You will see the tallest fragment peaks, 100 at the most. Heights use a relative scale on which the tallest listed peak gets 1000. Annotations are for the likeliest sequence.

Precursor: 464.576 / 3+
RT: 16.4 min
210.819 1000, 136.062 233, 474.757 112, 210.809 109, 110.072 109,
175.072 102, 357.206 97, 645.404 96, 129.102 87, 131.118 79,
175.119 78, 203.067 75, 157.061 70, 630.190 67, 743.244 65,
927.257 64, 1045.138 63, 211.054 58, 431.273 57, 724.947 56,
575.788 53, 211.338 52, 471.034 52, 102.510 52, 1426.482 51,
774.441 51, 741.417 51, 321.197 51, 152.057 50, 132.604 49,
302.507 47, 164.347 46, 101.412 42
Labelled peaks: 474.757 (y8^2), 645.404 (y5), 175.119 (y1), 431.273 (y3), 575.788 (y10^2), 774.441 (y6)
Call: IQSDSSETIKQR, 90%
PTMs: none
Calculated monoisotopic mass: 1390.7052 Da
Share of listed intensity explained: 13%
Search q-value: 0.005

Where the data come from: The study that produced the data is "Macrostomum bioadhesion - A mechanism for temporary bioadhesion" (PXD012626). Taxon: Macrostomum lignano. Experimental condition: strain: DV1. Digestion was done with trypsin. Setup: Q Exactive, HCD.